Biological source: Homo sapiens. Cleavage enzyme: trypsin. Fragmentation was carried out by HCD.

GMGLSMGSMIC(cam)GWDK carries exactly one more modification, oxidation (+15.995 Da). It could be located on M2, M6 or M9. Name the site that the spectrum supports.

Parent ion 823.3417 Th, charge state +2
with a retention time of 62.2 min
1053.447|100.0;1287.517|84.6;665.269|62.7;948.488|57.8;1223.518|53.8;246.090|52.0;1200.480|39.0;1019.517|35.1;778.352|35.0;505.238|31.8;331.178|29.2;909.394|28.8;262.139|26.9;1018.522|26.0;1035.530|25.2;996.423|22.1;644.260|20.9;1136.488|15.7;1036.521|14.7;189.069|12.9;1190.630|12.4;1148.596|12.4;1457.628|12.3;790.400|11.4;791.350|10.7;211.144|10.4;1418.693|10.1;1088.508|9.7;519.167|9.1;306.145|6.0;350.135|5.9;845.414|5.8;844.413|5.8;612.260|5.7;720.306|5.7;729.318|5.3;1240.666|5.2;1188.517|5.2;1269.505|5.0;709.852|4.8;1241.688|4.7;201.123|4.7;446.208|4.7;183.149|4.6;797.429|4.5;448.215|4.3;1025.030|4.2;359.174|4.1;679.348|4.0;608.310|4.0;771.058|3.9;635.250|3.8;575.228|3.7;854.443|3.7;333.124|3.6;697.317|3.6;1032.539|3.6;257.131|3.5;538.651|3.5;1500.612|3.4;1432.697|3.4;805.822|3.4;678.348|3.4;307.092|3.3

Fits M6, not M9: y7 at 909.394, y8 at 996.423 and y9 at 1053.447. The ions b3 at 246.090, y10 at 1200.480 and y11 at 1287.517 fit M6 and not M2. M6 is the site: GMGLSM(ox)GSMIC(cam)GWDK.

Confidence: secure
What each peak is:
189.07	b2
201.12	internal LS
246.09	b3
262.14	y2
331.18	a4
359.17	b4
446.21	b5
448.22	y3
505.24	y4
519.17	internal C(cam)GWD
575.23	b6-H2O
612.26	y11-CH4SO²⁺
635.25	y11-H2O²⁺
644.26	y11²⁺
665.27	y5
697.32	y13-CH4SO²⁺
720.31	y13-H2O²⁺
729.32	y13²⁺
778.35	y6
791.35	precursor-CH4SO²⁺
909.39	y7
996.42	y8
1053.45	y9
1136.49	y10-CH4SO
1200.48	y10
1223.52	y11-CH4SO
1269.51	y11-H2O
1287.52	y11
1457.63	y13